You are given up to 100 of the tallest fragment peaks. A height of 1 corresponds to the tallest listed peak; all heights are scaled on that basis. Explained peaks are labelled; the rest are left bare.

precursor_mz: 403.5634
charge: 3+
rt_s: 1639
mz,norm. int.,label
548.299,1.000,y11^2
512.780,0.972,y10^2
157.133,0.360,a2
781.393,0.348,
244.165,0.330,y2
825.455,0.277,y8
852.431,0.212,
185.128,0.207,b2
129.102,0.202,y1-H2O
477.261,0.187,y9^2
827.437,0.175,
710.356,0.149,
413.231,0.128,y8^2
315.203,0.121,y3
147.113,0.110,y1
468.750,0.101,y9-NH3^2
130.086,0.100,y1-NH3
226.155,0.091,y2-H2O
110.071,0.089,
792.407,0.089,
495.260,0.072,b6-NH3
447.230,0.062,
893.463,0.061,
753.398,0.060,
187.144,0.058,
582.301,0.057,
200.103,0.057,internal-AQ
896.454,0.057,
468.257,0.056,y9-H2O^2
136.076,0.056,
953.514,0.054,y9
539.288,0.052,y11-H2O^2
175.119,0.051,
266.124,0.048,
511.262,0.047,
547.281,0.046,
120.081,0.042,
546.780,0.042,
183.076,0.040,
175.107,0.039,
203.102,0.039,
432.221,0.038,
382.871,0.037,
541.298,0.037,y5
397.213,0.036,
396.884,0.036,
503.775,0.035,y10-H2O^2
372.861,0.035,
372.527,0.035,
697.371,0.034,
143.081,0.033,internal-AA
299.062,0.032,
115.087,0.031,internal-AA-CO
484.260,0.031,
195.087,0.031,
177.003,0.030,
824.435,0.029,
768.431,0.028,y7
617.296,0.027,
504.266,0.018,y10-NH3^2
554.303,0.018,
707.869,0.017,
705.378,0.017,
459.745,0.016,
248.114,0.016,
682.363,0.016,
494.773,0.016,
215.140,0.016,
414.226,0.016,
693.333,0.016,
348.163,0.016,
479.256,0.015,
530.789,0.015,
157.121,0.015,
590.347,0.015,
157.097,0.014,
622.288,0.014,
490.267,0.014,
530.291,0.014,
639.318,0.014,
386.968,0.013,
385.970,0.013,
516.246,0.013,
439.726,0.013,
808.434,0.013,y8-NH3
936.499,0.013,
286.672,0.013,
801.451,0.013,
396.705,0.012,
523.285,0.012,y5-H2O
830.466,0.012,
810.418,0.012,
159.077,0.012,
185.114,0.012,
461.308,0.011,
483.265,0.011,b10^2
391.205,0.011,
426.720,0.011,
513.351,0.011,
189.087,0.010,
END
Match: LAAQGARPEAPK
Est. probability: 99%
Modified residues: none
Chemical formula: C52H89N17O16
Share of listed intensity explained: 63%
Bond coverage: 9 of 11
Protein's organism: Homo sapiens
Order not fixed by the main ion series: A6-R7, P8-E9

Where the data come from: Organism(s): Homo sapiens. Proteins were digested with trypsin. These are HCD spectra.